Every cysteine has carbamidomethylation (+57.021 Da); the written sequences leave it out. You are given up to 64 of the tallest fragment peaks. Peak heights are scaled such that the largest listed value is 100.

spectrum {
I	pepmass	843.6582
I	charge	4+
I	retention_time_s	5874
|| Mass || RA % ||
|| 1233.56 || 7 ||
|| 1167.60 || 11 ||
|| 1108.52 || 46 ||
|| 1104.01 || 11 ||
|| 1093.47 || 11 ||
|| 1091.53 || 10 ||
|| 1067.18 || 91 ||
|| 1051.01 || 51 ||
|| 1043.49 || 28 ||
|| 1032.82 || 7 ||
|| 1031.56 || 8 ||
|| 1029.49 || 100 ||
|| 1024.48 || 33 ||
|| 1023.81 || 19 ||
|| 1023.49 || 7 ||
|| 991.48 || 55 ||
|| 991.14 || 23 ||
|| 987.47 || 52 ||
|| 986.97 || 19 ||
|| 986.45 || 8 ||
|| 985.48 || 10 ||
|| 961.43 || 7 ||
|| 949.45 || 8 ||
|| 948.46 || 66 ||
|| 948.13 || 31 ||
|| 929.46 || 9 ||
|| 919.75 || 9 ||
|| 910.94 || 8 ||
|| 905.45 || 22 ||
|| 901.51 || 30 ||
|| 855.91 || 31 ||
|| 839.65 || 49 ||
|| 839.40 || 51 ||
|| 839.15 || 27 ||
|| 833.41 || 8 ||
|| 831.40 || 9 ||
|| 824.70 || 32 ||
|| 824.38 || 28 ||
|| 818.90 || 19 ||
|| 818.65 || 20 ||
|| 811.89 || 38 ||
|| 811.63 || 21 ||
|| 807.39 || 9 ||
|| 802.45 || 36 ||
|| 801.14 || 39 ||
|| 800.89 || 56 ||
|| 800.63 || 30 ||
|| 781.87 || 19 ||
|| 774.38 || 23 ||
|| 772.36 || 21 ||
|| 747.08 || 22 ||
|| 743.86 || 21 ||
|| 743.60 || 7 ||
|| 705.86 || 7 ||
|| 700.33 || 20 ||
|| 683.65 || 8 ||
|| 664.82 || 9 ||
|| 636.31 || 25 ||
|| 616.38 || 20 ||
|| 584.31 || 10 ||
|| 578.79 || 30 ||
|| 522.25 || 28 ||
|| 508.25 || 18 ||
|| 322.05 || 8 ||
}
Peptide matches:
1. TAIDEGYRHIDGAYVYHNEHEVGEAIREK (prob. 0.99)
Mods: none
Formula: C147H219N43O49
Error: +2.1 ppm
Bond coverage: 18 of 28
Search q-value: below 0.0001
From protein: Aldo-keto reductase family 1 member D1 (Akr1d1, Q8VCX1)
Protein positions: 42-70
Species: Mus musculus
Measured neutral mass: 3370.604 Da
Ions assigned: 522.25 -> b9(2+); 578.79 -> b10(2+); 584.31 -> y10(2+); 616.38 -> y5; 636.31 -> b11(2+); 664.82 -> b12(2+); 700.33 -> b13(2+); 705.86 -> y12(2+); 772.36 -> y26(4+); 774.38 -> y13(2+); 781.87 -> b14(2+); 800.63 -> y27(4+); 800.89 -> y27(4+) isotope; 801.14 -> y27(4+) 2nd isotope; 802.45 -> y7; 824.38 -> b21(3+); 831.40 -> b15(2+); 839.15 -> parent-18(4+); 839.40 -> parent-17(4+); 839.65 -> parent-17(4+) isotope; 855.91 -> y14(2+); 901.51 -> y8; 905.45 -> y15(2+); 948.13 -> y24(3+); 948.46 -> y24(3+) isotope; 986.97 -> y16(2+); 991.14 -> y25(3+); 991.48 -> y25(3+) isotope; 1029.49 -> y26(3+); 1032.82 -> b27(3+); 1043.49 -> b9; 1051.01 -> y18(2+); 1067.18 -> y27(3+); 1108.52 -> y19(2+); 1167.60 -> y10

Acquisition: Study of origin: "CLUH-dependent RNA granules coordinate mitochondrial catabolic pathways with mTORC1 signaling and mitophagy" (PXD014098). The sample was sourced from Mus musculus. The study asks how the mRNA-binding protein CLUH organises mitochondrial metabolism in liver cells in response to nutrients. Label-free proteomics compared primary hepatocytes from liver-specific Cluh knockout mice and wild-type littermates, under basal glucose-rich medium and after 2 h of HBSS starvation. Experimental condition: material: primary hepatocytes; genotype: liver-specific Cluh knockout. Proteins were proteolysed with trypsin. Spectra from Q Exactive, fragmentation method HCD.